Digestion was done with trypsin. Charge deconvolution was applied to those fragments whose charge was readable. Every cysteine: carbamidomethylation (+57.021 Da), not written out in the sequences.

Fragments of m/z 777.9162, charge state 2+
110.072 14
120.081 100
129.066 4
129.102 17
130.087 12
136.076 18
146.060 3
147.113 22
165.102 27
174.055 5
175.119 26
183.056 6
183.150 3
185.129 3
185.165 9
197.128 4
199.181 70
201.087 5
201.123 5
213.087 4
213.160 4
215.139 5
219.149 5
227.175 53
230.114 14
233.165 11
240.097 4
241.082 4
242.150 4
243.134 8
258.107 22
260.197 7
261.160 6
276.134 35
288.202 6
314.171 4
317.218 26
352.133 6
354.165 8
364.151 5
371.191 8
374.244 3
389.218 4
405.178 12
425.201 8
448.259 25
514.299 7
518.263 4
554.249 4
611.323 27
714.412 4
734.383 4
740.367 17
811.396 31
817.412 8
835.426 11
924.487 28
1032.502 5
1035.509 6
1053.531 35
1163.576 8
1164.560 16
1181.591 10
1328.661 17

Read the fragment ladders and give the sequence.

Neutral precursor mass: 1553.818 Da, from m/z 777.9162 at charge 2+.

y fragments, read from the C-terminus, starting with one water and one proton (19.018):
y1 147.113: +128.095 = K
y2 260.197: +113.084 = L/I
y3 317.218: +57.021 = G
y4 448.259: +131.041 = M
y5 611.323: +163.064 = Y
y6 740.367: +129.044 = E
y7 811.396: +71.029 = A
y8 924.487: +113.091 = L/I
y9 1053.531: +129.044 = E
y10 1181.591: +128.060 = Q
y11 1328.661: +147.070 = F
What remains between the final y ion and the whole peptide (MH+)? 226.16 = a mass that would fit L/I + L/I

b series (read from the N-terminus; start 1.007, a proton):
b2 227.175: +226.168 = a mass that would fit L/I + L/I
b3 374.244: +147.069 = F

Together the steps give [gap 226.168]FQELAEYMGLK, with each open stretch written as its mass. L is written for L/I.

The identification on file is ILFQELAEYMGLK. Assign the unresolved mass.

226.168 = IL (calculated 226.168)
Whole peptide: calculated 1553.816 Da, measured 1553.818.

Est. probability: 99%
Fragment annotation:
120.081: imm F
129.102: y_1-H2O
130.087: y_1-NH3
136.076: imm Y
147.113: y_1
185.129: LA internal
199.181: a_2
201.087: AE internal
215.139: EL-CO internal
227.175: b_2
230.114: QE-CO internal
233.165: LF-CO internal
240.097: QE-H2O internal
243.134: EL internal
258.107: QE internal
260.197: y_2
261.160: LF internal
276.134: FQ internal
314.171: ELA internal
317.218: y_3
352.133: YMG internal
364.151: AEY internal
371.191: QEL internal
374.244: b_3
389.218: LFQ internal
405.178: FQE internal
448.259: y_4
518.263: y_9-H2O++
611.323: y_5
740.367: y_6
811.396: y_7
924.487: y_8
1053.531: y_9
1163.576: y_10-H2O
1164.560: y_10-NH3
1181.591: y_10
1328.661: y_11